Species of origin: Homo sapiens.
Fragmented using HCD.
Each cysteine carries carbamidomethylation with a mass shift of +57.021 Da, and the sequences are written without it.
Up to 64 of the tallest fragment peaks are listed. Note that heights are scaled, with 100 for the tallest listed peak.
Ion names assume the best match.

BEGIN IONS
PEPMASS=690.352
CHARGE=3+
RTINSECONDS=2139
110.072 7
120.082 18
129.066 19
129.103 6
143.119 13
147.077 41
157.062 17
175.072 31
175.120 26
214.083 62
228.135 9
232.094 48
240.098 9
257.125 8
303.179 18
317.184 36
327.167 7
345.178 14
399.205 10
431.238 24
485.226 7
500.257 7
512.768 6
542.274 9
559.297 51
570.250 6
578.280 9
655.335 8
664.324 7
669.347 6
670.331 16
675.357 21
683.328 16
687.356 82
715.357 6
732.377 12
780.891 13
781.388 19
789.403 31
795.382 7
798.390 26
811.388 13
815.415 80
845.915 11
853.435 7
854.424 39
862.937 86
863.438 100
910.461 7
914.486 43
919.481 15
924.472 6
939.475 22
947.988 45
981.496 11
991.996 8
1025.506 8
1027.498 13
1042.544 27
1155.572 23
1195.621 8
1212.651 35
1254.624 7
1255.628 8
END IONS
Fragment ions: 110.072 = H immonium, 120.082 = F immonium, 147.077 = a2, 157.062 = b2-H2O, 175.072 = b2, 175.120 = y1, 214.083 = b3-H2O, 228.135 = int QV, 232.094 = b3, 257.125 = int QQ, 303.179 = y2, 317.184 = a4, 327.167 = b4-H2O, 345.178 = b4, 431.238 = y3, 542.274 = y4-NH3, 559.297 = y4, 578.280 = b11(2+), 670.331 = y5-NH3, 675.357 = y11(2+), 683.328 = b13-NH3(2+), 687.356 = y5, 732.377 = y12(2+), 780.891 = y13-NH3(2+), 781.388 = y13-NH3(2+) 13C, 789.403 = y13(2+), 798.390 = y6-NH3, 811.388 = b15-NH3(2+), 815.415 = y6, 854.424 = y14-NH3(2+), 862.937 = y14(2+), 863.438 = y14(2+) 13C, 914.486 = y7, 919.481 = y15(2+), 939.475 = y16-NH3(2+), 947.988 = y16(2+), 1027.498 = b10, 1042.544 = y8, 1195.621 = y10-NH3, 1212.651 = y10, 1254.624 = b12, 1255.628 = b12 13C
Candidate: SSGLFNNHGLQVQQQQQR
Estimated confidence: 99%
Modified residues: none | Organism: Homo sapiens